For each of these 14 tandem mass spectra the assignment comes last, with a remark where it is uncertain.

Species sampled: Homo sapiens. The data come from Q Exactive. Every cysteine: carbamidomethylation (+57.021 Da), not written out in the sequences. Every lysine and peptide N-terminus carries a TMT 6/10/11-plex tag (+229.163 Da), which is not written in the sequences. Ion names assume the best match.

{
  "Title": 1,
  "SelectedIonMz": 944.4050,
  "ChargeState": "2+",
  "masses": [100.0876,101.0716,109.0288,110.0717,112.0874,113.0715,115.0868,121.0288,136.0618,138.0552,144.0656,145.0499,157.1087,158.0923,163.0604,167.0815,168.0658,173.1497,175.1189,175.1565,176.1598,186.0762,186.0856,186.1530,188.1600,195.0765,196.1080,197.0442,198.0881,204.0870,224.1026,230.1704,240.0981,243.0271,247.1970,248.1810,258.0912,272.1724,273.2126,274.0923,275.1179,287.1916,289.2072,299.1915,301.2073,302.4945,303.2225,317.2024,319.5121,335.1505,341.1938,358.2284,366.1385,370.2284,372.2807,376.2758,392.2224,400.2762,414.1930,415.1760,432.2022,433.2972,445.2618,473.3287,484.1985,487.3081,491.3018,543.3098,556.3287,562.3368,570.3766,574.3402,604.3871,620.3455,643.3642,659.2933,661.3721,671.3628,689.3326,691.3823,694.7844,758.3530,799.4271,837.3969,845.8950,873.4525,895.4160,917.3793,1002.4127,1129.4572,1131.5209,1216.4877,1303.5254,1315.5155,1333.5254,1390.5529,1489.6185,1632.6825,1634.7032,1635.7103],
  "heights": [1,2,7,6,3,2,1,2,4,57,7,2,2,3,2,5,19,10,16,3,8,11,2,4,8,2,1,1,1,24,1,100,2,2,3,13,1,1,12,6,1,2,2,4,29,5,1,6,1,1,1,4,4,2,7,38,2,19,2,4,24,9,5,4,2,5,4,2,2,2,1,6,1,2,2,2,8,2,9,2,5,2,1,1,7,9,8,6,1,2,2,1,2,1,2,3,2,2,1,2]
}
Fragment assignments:
175.1189	y_1+ +R
335.1505	y_2+ +C
432.2022	y_3+ +P
301.2073	b_1+ +A
400.2762	b_2+ +V
487.3081	b_3+ +S
574.3402	b_4+ +S
661.3721	b_5+ +S
873.4525	b_7+ +PD
157.1087	y_1-H2O+
158.0923	y_1-NH3+
414.1930	y_3-H2O+
415.1760	y_3-NH3+
659.2933	y_6-H3PO4+
917.3793	y_8-H3PO4+
1129.4572	y_10-H3PO4+
1216.4877	y_11-H3PO4+
1303.5254	y_12-H3PO4+
1390.5529	y_13-H3PO4+
1489.6185	y_14-H3PO4+
556.3287	b_4-H2O+
643.3642	b_5-H2O+
273.2126	a_1+
372.2807	a_2+
895.4160	prec-H3PO4++
112.0874	imm. R-NH3
230.1704	tag ion
Candidates: {"AVSSSPDEETGS[+79.9663]PCR": "90%", "AVSSSPDEET[+79.9663]GSPCR": "10%"}
Modified residues: phosphorylation on S12
Error: +1.8 ppm
Bonds covered: 9 of 14

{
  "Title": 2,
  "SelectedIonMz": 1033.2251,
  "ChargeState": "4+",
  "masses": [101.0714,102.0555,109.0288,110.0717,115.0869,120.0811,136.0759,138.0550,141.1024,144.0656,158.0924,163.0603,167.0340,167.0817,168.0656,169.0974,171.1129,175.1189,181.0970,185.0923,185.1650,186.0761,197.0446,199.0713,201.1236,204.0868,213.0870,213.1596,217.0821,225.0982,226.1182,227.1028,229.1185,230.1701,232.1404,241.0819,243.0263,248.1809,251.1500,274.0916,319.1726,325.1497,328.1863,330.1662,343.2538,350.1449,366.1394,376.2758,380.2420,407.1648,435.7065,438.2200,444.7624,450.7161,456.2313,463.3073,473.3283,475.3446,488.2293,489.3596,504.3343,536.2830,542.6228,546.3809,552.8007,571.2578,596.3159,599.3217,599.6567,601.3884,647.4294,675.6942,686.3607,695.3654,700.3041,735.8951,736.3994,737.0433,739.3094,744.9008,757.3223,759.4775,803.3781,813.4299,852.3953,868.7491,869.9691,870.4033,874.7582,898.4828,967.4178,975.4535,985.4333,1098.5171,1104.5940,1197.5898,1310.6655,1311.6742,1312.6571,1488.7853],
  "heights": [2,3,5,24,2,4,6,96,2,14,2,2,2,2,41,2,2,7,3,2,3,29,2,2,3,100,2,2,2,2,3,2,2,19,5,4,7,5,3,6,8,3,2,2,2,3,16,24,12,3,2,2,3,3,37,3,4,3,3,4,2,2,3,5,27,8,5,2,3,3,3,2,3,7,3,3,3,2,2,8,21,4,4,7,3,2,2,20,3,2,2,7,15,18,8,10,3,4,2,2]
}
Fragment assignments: no ion series assigned
Candidates: not identified

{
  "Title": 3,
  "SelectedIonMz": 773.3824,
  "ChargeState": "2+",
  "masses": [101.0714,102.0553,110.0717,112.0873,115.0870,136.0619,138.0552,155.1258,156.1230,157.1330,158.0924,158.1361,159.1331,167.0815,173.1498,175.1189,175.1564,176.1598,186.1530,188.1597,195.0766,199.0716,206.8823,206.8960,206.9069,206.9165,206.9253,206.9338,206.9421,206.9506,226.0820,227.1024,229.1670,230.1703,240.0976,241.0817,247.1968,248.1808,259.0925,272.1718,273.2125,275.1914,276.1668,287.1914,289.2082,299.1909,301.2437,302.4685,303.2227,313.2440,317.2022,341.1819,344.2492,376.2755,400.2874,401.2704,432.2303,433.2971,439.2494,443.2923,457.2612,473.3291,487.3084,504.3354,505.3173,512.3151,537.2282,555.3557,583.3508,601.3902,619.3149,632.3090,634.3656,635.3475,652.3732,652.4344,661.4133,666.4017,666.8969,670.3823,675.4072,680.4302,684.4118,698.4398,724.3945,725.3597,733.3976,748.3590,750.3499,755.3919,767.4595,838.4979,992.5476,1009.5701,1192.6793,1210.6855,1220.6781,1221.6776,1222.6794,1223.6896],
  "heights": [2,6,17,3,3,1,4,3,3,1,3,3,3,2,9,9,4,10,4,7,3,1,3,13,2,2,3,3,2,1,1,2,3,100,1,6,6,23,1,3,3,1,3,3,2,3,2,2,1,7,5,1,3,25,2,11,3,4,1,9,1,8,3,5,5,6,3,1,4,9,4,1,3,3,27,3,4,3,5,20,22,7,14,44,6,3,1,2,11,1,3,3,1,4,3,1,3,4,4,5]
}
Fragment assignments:
376.2755	y_1+ +K
504.3354	y_2+ +Q
601.3902	y_3+ +P
698.4398	y_4+ +P
287.1914	b_1+ +G
443.2923	b_2+ +R
487.3084	y_2-NH3+
680.4302	y_4-H2O+
767.4595	y_5-H3PO4+
838.4979	y_6-H3PO4+
512.3151	b_3-H3PO4+
583.3508	b_4-H3PO4+
750.3499	b_5-H3PO4+
724.3945	prec-H3PO4++
101.0714	imm. Q
112.0873	imm. R-NH3
230.1703	tag ion
Candidates: {"GRS[+79.9663]AS[+79.9663]PPQK": "99%"}
Modified residues: phosphorylation on S3 and phosphorylation on S5
Error: -1.1 ppm
Bonds covered: 6 of 8

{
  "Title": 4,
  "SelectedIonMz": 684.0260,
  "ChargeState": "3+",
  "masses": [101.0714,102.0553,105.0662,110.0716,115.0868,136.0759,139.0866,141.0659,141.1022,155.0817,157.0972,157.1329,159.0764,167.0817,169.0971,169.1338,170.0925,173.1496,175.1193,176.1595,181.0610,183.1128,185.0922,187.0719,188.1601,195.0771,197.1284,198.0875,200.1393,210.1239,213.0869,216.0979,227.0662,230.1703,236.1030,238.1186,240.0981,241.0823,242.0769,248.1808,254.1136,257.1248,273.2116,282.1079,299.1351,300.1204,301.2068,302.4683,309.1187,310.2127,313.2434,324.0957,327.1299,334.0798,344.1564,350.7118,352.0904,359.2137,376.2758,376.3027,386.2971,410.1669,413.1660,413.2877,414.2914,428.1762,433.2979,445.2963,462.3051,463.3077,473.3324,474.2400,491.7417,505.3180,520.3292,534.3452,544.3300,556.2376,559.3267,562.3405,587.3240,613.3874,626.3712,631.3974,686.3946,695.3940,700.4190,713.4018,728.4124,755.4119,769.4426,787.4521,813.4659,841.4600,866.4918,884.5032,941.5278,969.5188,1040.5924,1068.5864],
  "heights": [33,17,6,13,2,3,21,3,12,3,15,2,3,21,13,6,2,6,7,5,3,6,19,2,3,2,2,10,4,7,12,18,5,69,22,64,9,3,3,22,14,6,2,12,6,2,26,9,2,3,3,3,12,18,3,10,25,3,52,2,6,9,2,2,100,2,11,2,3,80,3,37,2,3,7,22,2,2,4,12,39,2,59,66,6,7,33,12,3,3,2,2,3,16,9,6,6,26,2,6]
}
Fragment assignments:
376.2758	y_1+ +K
463.3077	y_2+ +S
534.3452	y_3+ +A
631.3974	y_4+ +P
491.7417	y_7++ +PSS[+79.9663]
301.2068	b_1+ +A
414.2914	b_2+ +L
626.3712	b_4+ +PD
713.4018	b_5+ +S
841.4600	b_6+ +Q
969.5188	b_7+ +Q
1068.5864	b_8+ +V
445.2963	y_2-H2O+
613.3874	y_4-H2O+
700.4190	y_5-H3PO4+
350.7118	y_5-H3PO4++
787.4521	y_6-H3PO4+
884.5032	y_7-H3PO4+
695.3940	b_5-H2O+
273.2116	a_1+
386.2971	a_2+
813.4659	a_6+
941.5278	a_7+
1040.5924	a_8+
141.0659	AS-H2O internal
141.1022	PA-CO internal
157.0972	PS-CO internal
159.0764	AS internal
167.0817	PS-H2O internal
169.0971	PA internal
169.1338	VP-CO internal
185.0922	PS internal
197.1284	VP internal
198.0875	SQ-H2O internal
213.0869	PD internal
216.0979	SQ internal
257.1248	QQ internal
282.1079	PDS-H2O internal
300.1204	PDS internal
334.0798	PSS[+79.9663]-H2O internal
344.1564	SQQ internal
352.0904	PSS[+79.9663] internal
428.1762	PDSQ internal
556.2376	PDSQQ internal
101.0714	imm. Q
230.1703	tag ion
Candidates: {"ALPDSQQVPSS[+79.9663]PASK": "98%"}
Modified residues: phosphorylation on S11
Error: +0.6 ppm
Bonds covered: 11 of 14

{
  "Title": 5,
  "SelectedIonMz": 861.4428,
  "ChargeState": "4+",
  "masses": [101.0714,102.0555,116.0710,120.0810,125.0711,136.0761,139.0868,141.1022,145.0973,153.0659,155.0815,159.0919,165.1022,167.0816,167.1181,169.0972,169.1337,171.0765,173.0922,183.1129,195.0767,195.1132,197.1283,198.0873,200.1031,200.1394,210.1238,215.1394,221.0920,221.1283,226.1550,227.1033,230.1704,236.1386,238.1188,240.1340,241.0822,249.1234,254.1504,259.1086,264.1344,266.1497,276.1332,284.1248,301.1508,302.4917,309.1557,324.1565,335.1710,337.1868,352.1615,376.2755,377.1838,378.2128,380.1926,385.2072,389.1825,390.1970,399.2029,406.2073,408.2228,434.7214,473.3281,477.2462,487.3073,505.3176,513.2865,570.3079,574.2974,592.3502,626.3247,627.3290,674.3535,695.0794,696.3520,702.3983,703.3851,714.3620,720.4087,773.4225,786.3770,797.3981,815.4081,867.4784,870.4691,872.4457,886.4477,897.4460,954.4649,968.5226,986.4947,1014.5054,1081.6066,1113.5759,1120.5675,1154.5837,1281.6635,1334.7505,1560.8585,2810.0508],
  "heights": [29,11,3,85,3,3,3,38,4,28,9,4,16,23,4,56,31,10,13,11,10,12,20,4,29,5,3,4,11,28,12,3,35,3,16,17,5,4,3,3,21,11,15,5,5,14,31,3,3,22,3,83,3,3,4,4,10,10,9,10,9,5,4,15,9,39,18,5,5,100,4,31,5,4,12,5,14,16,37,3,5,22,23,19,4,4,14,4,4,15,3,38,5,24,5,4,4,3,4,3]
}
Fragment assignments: no ion series assigned
Candidates: unidentified

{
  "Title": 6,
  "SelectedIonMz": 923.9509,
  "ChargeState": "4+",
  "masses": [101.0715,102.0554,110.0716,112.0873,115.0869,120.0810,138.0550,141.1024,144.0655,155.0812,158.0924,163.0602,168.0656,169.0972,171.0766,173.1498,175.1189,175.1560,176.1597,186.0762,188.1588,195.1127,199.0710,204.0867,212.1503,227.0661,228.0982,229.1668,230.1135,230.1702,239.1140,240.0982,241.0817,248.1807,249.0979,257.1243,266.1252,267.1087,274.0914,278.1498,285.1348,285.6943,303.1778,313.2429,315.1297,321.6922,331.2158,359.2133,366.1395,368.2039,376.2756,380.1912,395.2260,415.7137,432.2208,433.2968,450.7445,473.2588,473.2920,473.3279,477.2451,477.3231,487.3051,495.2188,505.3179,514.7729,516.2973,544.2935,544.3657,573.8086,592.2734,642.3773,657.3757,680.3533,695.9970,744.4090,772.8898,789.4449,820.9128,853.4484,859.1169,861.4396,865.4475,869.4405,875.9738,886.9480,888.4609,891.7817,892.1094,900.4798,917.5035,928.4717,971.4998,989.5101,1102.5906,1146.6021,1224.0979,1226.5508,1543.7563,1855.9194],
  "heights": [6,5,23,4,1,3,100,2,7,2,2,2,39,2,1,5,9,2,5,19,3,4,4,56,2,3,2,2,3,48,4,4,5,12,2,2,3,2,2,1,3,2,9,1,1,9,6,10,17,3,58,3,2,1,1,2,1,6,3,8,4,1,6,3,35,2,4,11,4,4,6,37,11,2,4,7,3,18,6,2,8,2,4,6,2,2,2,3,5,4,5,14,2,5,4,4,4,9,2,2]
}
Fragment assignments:
376.2756	y_1+ +K
505.3179	y_2+ +E
642.3773	y_3+ +H
321.6922	y_3++
789.4449	y_4+ +F
395.2260	y_4++
917.5035	y_5+ +Q
1146.6021	y_7+ +TQ
573.8086	y_7++
1543.7563	y_11+
820.9128	y_12++ +P
869.4405	y_13++ +P
359.2133	b_1+ +E
473.2588	b_2+ +N
544.2935	b_3+ +A
657.3757	b_4+ +L
744.4090	b_5+ +S
888.4609	b_7+ +SG
989.5101	b_8+ +T
1102.5906	b_9+ +L
886.9480	b_14++
487.3051	y_2-H2O+
900.4798	y_5-NH3+
450.7445	y_5-NH3++
514.7729	y_6-NH3++
971.4998	b_8-H2O+
1855.9194	b_15-H3PO4+
928.4717	b_15-H3PO4++
1224.0979	b_21-H3PO4++
331.2158	a_1+
516.2973	a_3+
380.1912	PPGQ internal
477.2451	PPPGQ internal
495.2188	PPGQD internal
592.2734	PPPGQD internal
101.0715	imm. Q
102.0554	imm. E
110.0716	imm. H
112.0873	imm. R-NH3
120.0810	imm. F
230.1702	tag ion
Candidates: {"ENALSSGTLQEEQRT[+79.9663]PPPGQDTQQFHEK with an M+2 precursor": "99%"}
Modified residues: phosphorylation on T15
Bonds covered: 18 of 27

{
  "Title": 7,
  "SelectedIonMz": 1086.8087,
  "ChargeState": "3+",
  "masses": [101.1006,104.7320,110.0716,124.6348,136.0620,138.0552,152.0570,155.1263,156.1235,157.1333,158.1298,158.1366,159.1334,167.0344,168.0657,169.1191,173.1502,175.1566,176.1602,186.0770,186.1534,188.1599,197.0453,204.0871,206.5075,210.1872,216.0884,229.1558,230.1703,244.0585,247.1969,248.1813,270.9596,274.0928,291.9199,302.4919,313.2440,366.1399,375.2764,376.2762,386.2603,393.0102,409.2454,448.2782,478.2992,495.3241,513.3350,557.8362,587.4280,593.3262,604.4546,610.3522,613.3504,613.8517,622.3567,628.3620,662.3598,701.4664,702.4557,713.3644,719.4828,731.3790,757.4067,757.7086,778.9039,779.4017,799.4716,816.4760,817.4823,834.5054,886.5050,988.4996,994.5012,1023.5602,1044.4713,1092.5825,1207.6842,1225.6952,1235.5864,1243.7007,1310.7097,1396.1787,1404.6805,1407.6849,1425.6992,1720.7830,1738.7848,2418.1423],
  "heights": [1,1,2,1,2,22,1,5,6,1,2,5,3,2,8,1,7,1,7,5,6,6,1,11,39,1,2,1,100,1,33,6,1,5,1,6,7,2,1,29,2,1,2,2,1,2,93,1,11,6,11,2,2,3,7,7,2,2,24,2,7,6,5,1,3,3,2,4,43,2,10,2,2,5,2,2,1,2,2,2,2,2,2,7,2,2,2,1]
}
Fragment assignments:
376.2762	y_1+ +K
513.3350	y_2+ +H
628.3620	y_3+ +D
757.4067	y_4+ +E
557.8362	y_5++ +K
1243.7007	y_6+ +E
622.3567	y_6++
587.4280	b_1+ +K
702.4557	b_2+ +D
817.4823	b_3+ +D
409.2454	b_3++
495.3241	y_2-H2O+
610.3522	y_3-H2O+
1225.6952	y_6-H2O+
613.3504	y_6-H2O++
778.9039	y_9-H3PO4++
799.4716	b_3-H2O+
886.5050	b_4-H3PO4+
1023.5602	b_5-H3PO4+
731.3790	EDEK internal
110.0716	imm. H
230.1703	tag ion
613.8517	y_6-H2O++ M+1
779.4017	y_9-H3PO4++ M+1
Candidates: {"KDDS[+79.9663]HS[+79.9663]AEDS[+79.9663]EDEKEDHK with an M+1 precursor": "99%"}
Modified residues: phosphorylation on S4, phosphorylation on S6 and phosphorylation on S10
Bonds covered: 9 of 17

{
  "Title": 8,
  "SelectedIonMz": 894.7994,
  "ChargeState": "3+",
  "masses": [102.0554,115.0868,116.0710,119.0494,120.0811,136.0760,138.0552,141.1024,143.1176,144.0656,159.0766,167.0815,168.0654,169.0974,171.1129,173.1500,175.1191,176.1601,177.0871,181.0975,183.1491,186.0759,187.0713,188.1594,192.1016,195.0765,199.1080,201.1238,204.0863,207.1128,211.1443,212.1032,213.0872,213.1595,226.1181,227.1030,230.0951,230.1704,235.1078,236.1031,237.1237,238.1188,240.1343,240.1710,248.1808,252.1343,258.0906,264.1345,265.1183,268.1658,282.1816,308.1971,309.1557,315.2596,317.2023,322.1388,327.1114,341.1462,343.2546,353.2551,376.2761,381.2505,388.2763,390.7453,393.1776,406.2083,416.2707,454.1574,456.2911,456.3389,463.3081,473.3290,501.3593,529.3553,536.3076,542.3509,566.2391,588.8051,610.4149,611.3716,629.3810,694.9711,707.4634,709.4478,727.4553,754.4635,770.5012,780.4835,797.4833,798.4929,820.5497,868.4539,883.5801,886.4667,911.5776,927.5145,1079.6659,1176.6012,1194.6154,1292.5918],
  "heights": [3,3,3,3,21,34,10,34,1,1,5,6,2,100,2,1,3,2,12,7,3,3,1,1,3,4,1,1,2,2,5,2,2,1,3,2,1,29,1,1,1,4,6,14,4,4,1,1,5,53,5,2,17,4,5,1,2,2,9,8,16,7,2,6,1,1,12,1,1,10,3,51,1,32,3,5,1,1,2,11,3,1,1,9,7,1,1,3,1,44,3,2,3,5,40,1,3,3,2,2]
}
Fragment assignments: no ion series assigned
Candidates: unknown

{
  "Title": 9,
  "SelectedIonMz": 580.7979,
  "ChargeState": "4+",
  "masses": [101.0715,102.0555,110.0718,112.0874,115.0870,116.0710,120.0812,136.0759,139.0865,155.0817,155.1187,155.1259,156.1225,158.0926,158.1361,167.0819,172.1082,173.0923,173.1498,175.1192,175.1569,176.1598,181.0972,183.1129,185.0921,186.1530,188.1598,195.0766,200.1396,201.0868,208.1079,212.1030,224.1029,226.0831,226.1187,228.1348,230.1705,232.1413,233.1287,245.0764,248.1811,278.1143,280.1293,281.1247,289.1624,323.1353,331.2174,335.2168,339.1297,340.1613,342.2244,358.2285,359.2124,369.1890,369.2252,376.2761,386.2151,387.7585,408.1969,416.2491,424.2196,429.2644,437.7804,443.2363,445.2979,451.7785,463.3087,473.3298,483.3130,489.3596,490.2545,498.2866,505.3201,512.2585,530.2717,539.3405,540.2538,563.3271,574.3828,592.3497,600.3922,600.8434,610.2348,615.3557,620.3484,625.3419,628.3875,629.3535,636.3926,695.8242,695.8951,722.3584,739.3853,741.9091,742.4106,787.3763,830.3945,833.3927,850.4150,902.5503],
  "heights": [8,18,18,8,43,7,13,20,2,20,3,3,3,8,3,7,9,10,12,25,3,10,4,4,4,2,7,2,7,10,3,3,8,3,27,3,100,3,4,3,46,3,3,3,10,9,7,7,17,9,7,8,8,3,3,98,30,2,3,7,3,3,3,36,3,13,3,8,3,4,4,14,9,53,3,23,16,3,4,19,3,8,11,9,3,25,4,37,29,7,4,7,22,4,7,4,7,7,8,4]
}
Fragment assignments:
175.1192	y_1+ +R
232.1413	y_2+ +G
289.1624	y_3+ +G
386.2151	y_4+ +P
443.2363	y_5+ +G
610.2348	y_6+ +S[+79.9663]
416.2491	b_1+ +W
902.5503	b_3+ +KE
451.7785	b_3++
600.8434	b_7++
629.3535	b_8++ +G
741.9091	b_10++ +PQ
158.0926	y_1-NH3+
369.1890	y_4-NH3+
512.2585	y_6-H3PO4+
625.3419	y_7-H3PO4+
739.3853	y_8-H3PO4+
563.3271	b_6-H2O++
620.3484	b_8-H2O++
212.1030	GGP internal
340.1613	PQN internal
101.0715	imm. Q
102.0555	imm. E
112.0874	imm. R-NH3
230.1705	tag ion
742.4106	b_10++ M+1
Candidates: {"WKEPGSGGPQNLS[+79.9663]GPGGR with an M+1 precursor": "99%"}
Modified residues: phosphorylation on S13
Bonds covered: 11 of 17

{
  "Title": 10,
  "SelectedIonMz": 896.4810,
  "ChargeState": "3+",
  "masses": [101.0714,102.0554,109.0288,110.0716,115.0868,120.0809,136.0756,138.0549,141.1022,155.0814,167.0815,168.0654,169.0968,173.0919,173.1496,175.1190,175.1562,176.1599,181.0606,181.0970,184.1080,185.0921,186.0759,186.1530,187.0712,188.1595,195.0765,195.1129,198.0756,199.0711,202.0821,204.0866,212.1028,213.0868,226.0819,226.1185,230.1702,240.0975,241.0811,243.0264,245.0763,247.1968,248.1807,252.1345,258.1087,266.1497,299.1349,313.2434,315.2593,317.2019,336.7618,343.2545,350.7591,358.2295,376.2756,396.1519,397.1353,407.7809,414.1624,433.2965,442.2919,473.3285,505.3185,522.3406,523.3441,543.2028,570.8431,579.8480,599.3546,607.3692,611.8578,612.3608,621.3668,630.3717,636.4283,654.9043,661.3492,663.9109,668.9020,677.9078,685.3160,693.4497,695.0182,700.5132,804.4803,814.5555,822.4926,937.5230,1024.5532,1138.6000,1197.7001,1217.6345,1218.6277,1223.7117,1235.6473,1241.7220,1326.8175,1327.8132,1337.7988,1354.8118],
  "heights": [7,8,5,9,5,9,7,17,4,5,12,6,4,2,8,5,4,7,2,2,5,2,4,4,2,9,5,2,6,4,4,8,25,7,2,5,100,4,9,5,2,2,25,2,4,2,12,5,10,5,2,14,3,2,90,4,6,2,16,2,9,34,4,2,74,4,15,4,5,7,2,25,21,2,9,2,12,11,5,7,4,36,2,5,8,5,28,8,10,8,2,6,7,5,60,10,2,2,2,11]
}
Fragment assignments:
376.2756	y_1+ +K
523.3441	y_2+ +F
636.4283	y_3+ +I
693.4497	y_4+ +G
822.4926	y_5+ +E
937.5230	y_6+ +D
1024.5532	y_7+ +S
1138.6000	y_8+ +N
1235.6473	y_9+ +P
343.2545	b_1+ +L
700.5132	b_2+ +K
350.7591	b_2++
814.5555	b_3+ +N
407.7809	b_3++
804.4803	y_5-H2O+
1217.6345	y_9-H2O+
1218.6277	y_9-NH3+
442.2919	b_4-H3PO4++
570.8431	b_6-H3PO4++
1241.7220	b_7-H3PO4+
621.3668	b_7-H3PO4++
661.3492	b_7-H2O++
1354.8118	b_8-H3PO4+
677.9078	b_8-H3PO4++
315.2593	a_1+
184.1080	PN-CO internal
187.0712	EG internal
202.0821	NS internal
212.1028	PN internal
240.0975	QE-H2O internal
245.0763	DE internal
258.1087	QE internal
299.1349	PNS internal
414.1624	PNSD internal
543.2028	PNSDE internal
101.0714	imm. Q
102.0554	imm. E
120.0809	imm. F
230.1702	tag ion
Candidates: {"LKNS[+79.9663]QETIPNSDEGIFK": "95%"}
Modified residues: phosphorylation on S4
Error: +0.9 ppm
Bonds covered: 12 of 16

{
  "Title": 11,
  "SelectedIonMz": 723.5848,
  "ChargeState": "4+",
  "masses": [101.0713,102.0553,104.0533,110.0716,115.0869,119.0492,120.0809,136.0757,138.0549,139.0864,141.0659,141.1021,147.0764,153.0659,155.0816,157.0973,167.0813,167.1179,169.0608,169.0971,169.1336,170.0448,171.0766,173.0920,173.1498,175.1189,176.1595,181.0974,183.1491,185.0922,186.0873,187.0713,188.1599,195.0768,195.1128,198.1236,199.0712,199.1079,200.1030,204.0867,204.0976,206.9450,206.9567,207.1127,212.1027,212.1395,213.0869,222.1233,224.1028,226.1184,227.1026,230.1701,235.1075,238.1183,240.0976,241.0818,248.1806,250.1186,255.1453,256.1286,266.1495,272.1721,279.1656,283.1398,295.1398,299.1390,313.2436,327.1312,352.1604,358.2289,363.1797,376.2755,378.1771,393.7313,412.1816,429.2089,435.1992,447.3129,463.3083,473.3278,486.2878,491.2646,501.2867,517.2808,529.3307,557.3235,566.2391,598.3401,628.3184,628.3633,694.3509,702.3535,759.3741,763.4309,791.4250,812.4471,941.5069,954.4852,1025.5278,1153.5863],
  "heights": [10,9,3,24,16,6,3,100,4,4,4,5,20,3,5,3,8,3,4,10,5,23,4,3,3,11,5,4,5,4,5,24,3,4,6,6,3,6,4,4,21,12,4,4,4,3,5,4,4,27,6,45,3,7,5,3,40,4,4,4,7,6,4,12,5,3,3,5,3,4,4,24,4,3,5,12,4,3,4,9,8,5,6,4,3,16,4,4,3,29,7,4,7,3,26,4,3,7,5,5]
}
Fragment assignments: no ion series assigned
Candidates: unassigned

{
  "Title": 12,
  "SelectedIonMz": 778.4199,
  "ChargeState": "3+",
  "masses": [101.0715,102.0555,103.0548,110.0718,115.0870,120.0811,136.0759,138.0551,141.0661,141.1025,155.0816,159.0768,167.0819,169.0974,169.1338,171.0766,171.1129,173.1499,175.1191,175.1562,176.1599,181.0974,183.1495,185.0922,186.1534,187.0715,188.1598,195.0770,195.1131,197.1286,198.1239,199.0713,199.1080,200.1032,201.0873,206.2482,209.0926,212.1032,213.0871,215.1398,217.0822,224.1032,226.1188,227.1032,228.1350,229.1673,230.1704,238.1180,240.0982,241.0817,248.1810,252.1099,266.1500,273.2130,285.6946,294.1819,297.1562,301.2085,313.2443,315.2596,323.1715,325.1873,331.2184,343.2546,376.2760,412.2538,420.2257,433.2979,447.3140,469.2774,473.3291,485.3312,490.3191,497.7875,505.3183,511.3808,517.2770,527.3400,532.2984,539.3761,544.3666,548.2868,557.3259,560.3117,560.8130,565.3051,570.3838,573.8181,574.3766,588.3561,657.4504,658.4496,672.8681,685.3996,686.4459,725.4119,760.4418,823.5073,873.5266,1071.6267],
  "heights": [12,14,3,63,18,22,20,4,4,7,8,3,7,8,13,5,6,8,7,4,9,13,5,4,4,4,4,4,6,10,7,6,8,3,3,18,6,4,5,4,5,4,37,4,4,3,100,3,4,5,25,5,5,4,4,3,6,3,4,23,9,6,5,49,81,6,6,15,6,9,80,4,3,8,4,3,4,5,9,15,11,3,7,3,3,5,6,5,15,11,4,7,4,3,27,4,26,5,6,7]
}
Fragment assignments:
376.2760	y_1+ +K
473.3291	y_2+ +P
574.3766	y_3+ +T
760.4418	y_5+ +GE
873.5266	y_6+ +L
1071.6267	y_8+ +PT
343.2546	b_1+ +I
539.3761	b_3+ +PV
686.4459	b_4+ +F
823.5073	b_5+ +H
412.2538	b_5++
469.2774	b_6++ +N
497.7875	b_7++ +G
685.3996	y_4-H2O+
532.2984	b_8-H3PO4++
315.2596	a_1+
511.3808	a_3+
658.4496	a_4+
159.0768	GE-CO internal
169.1338	PV-CO internal
171.1129	LG internal
181.0974	TP-H2O internal
187.0715	GE internal
197.1286	PV internal
199.1080	TP internal
215.1398	TL internal
252.1099	HN internal
102.0555	imm. E
110.0718	imm. H
120.0811	imm. F
230.1704	tag ion
Candidates: {"IPVFHNGS[+79.9663]TPTLGETPK": "60%", "IPVFHNGST[+79.9663]PTLGETPK": "30%"}

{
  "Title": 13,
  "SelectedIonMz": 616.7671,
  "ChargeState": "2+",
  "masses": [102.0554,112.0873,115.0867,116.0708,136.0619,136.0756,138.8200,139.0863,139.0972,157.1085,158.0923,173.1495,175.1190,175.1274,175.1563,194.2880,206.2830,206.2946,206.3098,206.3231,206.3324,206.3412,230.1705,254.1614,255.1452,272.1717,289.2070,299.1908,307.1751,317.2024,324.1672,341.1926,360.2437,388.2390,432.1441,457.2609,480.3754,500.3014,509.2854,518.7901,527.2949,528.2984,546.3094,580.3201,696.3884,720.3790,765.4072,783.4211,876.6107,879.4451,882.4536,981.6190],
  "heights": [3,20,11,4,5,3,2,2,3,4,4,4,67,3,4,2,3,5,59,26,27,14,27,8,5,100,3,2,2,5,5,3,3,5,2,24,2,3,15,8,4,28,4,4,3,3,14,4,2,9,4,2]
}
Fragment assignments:
175.1190	y_1+ +R
272.1717	y_2+ +P
317.2024	b_1+ +S
388.2390	b_2+ +A
157.1085	y_1-H2O+
158.0923	y_1-NH3+
254.1614	y_2-H2O+
255.1452	y_2-NH3+
341.1926	y_3-H3PO4+
509.2854	y_5-H3PO4+
580.3201	y_6-H3PO4+
457.2609	b_3-H3PO4+
528.2984	b_4-H3PO4+
696.3884	b_6-H3PO4+
289.2070	a_1+
360.2437	a_2+
112.0873	imm. R-NH3
230.1705	tag ion
Candidates: {"SAS[+79.9663]APAS[+79.9663]PR": "99%"}
Modified residues: phosphorylation on S3 and phosphorylation on S7
Error: -0.5 ppm
Bonds covered: 4 of 8

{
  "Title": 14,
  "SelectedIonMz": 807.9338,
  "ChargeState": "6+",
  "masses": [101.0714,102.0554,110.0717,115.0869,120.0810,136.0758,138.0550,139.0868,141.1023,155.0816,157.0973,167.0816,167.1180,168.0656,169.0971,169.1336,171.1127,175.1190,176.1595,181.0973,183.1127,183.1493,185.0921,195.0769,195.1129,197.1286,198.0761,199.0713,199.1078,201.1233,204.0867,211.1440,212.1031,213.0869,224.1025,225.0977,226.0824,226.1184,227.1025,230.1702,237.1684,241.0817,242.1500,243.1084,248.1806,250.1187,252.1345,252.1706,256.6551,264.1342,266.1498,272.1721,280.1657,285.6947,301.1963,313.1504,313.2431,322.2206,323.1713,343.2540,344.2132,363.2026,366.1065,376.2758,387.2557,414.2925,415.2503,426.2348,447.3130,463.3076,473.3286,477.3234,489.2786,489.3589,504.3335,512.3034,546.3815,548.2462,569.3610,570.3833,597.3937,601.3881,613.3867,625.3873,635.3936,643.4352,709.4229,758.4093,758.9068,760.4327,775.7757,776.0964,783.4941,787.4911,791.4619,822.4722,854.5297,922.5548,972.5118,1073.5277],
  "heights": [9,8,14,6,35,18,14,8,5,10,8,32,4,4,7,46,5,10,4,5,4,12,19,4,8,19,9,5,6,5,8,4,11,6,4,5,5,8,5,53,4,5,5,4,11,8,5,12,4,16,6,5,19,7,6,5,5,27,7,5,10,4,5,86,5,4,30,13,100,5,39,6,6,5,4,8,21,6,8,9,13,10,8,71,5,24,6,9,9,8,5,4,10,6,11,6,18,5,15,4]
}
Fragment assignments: no ion series assigned
Candidates: unidentified